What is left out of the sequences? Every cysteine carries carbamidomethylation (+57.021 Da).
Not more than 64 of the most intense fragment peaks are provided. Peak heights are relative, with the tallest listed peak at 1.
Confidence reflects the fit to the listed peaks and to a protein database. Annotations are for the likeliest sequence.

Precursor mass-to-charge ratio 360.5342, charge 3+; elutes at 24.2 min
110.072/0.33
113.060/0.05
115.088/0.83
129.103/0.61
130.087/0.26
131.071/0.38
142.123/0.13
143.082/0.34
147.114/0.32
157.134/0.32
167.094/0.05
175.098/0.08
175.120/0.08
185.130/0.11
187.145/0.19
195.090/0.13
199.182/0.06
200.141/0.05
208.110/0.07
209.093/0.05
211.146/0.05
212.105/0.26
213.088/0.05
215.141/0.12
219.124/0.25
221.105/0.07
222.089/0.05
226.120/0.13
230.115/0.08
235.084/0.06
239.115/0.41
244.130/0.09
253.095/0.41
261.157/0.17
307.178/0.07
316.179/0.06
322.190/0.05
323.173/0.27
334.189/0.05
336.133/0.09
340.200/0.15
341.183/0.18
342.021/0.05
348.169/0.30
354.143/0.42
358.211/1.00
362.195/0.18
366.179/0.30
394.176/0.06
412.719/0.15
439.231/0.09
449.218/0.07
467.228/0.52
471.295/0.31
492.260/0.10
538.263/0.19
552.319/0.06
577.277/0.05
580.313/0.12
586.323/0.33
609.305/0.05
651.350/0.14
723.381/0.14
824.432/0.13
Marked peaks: y1 +K (147.114), y2 +N (261.157), y3 +P (358.211), y4 +I (471.295), y5 +D (586.323), y6 +H (723.381), y6(2+) (362.195), y7 +T (824.432), y7(2+) (412.719), b2 +AA (143.082), b6 (609.305), y1-18 (129.103), y1-17 (130.087), y2-17 (244.130), y3-18 (340.200), y3-17 (341.183), a2 (115.088), int(THD-18) (336.133), int(THD) (354.143), int(HDI) (366.179), int(ITHD) (467.228), immonium H (110.072)
Candidates, best first:
1. AAITHDIPNK (prob. 0.99)
Modified residues: none
Elemental formula: C47H78N14O15
Precursor error: +3.4 ppm
Explained intensity: 56%
Bonds covered: 8 of 9
Organism: Homo sapiens
Residues whose order the peaks leave open: none

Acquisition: Origin (species): Homo sapiens. Digest: trypsin. Note that fragmentation was by HCD.